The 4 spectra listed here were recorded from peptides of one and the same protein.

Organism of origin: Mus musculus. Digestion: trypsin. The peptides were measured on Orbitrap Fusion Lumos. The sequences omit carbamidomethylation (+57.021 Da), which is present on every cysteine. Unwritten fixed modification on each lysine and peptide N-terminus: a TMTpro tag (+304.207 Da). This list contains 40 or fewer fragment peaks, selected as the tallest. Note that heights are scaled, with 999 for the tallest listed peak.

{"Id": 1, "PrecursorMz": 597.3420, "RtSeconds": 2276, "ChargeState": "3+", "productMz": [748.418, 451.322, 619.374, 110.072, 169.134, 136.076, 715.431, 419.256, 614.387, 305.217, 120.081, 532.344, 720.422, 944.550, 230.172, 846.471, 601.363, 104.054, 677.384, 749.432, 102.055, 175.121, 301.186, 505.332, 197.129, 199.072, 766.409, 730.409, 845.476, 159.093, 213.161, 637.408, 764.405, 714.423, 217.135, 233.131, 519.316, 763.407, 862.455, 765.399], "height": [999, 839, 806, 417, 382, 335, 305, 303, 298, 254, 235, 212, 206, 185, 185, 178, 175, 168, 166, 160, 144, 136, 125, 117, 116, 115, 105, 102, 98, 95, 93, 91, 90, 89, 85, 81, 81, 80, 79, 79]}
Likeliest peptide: NLSEPVMTYK, 0.99
Explained peaks:
451.322 y1
614.387 y2
715.431 y3
846.471 y4
419.256 b1
532.344 b2
619.374 b3
748.418 b4
845.476 b5
944.550 b6
677.384 y9-H2O²⁺
601.363 b3-H2O
730.409 b4-H2O
720.422 a4
169.134 internal PV-CO
197.129 internal PV
102.055 imm(E)
104.054 imm(M)
136.076 imm(Y)
305.217 intact tag

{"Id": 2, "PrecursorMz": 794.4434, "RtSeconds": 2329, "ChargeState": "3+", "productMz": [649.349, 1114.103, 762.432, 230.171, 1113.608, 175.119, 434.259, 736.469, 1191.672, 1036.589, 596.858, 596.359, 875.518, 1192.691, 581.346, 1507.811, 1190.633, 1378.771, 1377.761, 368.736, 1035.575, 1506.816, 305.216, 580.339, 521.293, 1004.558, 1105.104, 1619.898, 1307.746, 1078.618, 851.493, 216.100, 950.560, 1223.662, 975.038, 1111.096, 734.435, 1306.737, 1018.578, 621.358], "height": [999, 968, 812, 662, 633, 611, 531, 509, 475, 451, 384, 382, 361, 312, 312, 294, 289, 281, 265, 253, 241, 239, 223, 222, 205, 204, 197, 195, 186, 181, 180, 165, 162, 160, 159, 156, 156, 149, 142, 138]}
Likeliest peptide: ESQLLEADLQVDKER, 0.90
Explained peaks:
175.119 y1
736.469 y3
368.736 y3²⁺
851.493 y4
950.560 y5
1078.618 y6
596.359 y7²⁺
1306.737 y8
1377.761 y9
1506.816 y10
1619.898 y11
434.259 b1
521.293 b2
649.349 b3
762.432 b4
875.518 b5
1004.558 b6
1190.633 b8
621.358 a3
734.435 a4
216.100 internal SQ
305.216 intact tag
596.858 y7²⁺ isotope
1307.746 y8 isotope
1378.771 y9 isotope
1507.811 y10 isotope

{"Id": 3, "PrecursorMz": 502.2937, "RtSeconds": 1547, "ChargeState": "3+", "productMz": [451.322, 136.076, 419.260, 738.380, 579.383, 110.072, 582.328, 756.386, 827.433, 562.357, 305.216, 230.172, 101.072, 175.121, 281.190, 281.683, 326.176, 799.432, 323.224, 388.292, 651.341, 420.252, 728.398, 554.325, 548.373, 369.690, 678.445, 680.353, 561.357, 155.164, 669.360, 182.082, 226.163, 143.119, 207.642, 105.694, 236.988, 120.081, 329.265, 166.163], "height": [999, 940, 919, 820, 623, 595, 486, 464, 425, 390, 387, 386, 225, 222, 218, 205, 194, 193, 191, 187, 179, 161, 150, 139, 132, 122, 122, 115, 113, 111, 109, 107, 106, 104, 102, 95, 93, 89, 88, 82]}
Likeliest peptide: NYSSAVQK, 0.99
Explained peaks:
451.322 y1
226.163 y1²⁺
579.383 y2
678.445 y3
419.260 b1
582.328 b2
669.360 b3
756.386 b4
827.433 b5
562.357 y2-NH3
281.683 y2-NH3²⁺
651.341 b3-H2O
738.380 b4-H2O
554.325 a2
728.398 a4
799.432 a5
101.072 imm(Q)
136.076 imm(Y)
305.216 intact tag

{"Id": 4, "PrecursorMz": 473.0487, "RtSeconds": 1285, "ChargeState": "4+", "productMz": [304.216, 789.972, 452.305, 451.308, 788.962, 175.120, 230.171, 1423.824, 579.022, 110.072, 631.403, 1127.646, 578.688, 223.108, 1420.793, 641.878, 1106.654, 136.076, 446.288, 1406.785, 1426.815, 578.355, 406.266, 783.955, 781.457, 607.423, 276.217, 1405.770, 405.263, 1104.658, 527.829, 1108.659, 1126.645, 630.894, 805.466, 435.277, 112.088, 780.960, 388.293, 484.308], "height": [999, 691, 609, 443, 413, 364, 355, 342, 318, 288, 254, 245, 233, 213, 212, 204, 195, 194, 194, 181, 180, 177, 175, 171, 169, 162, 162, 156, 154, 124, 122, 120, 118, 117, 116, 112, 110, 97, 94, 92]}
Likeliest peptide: KTESIDKR, 0.98
Explained peaks:
175.120 y1
607.423 y2
304.216 y2²⁺
484.308 b3²⁺
527.829 b4²⁺
641.878 b6²⁺
112.088 imm(R-NH3)

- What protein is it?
  Oligophrenin-1 (Ophn1, Q99J31).

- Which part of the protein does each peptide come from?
  NYSSAVQK (52-59), ESQLLEADLQVDKER (157-171), KTESIDKR (325-332), NLSEPVMTYK (455-464).

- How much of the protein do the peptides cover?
  The covered part amounts to 41 of 802 residues (5%).